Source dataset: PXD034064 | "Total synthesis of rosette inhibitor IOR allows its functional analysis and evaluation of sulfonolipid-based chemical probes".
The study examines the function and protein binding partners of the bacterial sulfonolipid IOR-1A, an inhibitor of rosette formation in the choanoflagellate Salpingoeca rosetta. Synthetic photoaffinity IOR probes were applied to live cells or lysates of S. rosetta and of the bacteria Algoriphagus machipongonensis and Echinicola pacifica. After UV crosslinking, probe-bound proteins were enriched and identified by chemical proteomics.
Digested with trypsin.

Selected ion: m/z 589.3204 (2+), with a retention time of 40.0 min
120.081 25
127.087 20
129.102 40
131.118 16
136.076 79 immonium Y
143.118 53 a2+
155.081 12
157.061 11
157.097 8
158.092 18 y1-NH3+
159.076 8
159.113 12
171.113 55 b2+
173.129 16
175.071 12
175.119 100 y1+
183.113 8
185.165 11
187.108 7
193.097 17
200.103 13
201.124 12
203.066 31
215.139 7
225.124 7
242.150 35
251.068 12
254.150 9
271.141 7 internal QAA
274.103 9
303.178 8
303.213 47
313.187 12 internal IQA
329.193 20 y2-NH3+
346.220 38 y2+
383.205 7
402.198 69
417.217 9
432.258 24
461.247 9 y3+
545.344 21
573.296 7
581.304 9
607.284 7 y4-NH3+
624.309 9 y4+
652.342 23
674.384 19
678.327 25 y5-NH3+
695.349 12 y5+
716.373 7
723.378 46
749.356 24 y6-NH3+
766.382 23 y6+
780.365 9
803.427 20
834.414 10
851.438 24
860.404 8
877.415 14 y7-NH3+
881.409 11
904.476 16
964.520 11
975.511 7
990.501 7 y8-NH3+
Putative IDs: {"AVIQAAYDK(carb)R": "90%"}
Modifications: carbamylation on K9; Molecular formula: C51H84N16O16; Precursor error: +1.0 ppm; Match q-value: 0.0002; From protein: PPM-type phosphatase domain-containing protein (PTSG_09107, F2UMR2); Residues: 431-440; Taxon: Salpingoeca rosetta; Precursor neutral mass: 1176.626 Da; Residues whose order the peaks leave open: A1-V2, I3-Q4